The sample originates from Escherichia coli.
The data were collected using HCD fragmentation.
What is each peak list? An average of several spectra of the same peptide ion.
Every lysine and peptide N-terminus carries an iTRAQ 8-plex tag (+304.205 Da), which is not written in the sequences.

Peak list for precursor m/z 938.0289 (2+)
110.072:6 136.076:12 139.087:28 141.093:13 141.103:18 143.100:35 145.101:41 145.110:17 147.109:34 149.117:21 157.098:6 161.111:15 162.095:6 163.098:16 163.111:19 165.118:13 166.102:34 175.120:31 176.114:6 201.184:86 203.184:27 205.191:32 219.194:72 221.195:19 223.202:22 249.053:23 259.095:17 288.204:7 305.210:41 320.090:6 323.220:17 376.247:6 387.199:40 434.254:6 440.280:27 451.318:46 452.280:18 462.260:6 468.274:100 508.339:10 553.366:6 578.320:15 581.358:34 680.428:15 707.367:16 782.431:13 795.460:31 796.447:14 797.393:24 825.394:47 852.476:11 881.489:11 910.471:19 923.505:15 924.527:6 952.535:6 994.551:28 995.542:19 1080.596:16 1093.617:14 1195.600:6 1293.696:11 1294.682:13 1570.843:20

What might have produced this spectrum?
YIVDGAAVAEMK (0.99)

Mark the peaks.
* 136.076 = Y immonium
* 305.210 = tag ion
* 440.280 = a1
* 451.318 = y1
* 468.274 = b1
* 553.366 = a2
* 581.358 = b2
* 680.428 = b3
* 782.431 = y4
* 795.460 = b4
* 852.476 = b5
* 881.489 = y5
* 923.505 = b6
* 952.535 = y6
* 994.551 = b7
* 995.542 = b7 iso1
* 1080.596 = y8
* 1093.617 = b8
* 1195.600 = y9
* 1293.696 = b10
* 1294.682 = y10

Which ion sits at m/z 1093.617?
m/z 1093.617 is due to b8, that is, the first 8 residues (YIVDGAAV), charge 1+.

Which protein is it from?
PF03932 family protein CutC (cutC, P67826), residues 228 to 239.